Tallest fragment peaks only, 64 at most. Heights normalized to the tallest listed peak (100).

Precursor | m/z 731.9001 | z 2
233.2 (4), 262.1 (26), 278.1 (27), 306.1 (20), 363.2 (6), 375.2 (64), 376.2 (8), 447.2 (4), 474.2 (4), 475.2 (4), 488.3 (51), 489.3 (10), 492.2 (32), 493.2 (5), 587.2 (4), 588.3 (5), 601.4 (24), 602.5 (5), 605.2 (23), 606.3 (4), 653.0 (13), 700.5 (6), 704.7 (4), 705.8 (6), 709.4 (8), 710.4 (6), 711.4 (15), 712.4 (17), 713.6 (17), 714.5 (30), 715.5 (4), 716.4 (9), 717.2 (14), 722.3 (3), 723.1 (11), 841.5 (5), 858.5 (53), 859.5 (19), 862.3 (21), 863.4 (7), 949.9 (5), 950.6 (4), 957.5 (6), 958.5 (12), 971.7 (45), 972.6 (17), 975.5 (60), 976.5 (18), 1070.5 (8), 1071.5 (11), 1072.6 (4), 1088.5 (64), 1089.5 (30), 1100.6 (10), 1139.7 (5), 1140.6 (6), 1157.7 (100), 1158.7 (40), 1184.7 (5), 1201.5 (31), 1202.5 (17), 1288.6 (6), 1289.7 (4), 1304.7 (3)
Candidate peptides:
1) (cam)-TFGELEQLLLSR | moderate, 70%
2) something else | very weak, 30%
Measured neutral mass: 1461.786 Da
Explained peaks:
262.1: y2
375.2: y3
488.3: y4
601.4: y5
858.5: y7
971.7: y8
1100.6: y9
1157.7: y10
1304.7: y11
653.0: y11^2
306.1: b2
363.2: b3
492.2: b4
605.2: b5
862.3: b7
975.5: b8
1088.5: b9
1201.5: b10
1288.6: b11
711.4: y6-H2O
712.4: y6-NH3
841.5: y7-NH3
1139.7: y10-H2O
1140.6: y10-NH3
474.2: b4-H2O
587.2: b5-H2O
588.3: b5-NH3
716.4: b6-H2O
957.5: b8-H2O
958.5: b8-NH3
1070.5: b9-H2O
1071.5: b9-NH3
1184.7: b10-NH3
278.1: a2
723.1: precursor-H2O^2
376.2: y3 13C
489.3: y4 13C
493.2: b4 13C
602.5: y5 13C
606.3: b5 13C
859.5: y7 13C
863.4: b7 13C
972.6: y8 13C
976.5: b8 13C
1072.6: b9-NH3 13C
1089.5: b9 13C
1158.7: y10 13C
1202.5: b10 13C
1289.7: b11 13C

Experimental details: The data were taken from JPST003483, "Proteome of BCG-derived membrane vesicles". In terms of species, the sample is from Mycobacterium tuberculosis variant bovis BCG. The proteomes of membrane vesicles (extracellular vesicles) from Mycobacterium bovis BCG were compared between two culture conditions: static culture in Sauton's medium, used for vaccine production, and planktonic culture in Mueller-Hinton II broth. Two samples came from each condition. Sample conditions: strain: BCG; material: membrane vesicles; extract: SDS-PAGE in-gel tryptic digest. The peptides come from proteins digested with trypsin. Measurements were performed with LTQ Orbitrap Velos Pro as the instrument. Low-resolution MS/MS; allow 0.5 m/z on fragment masses.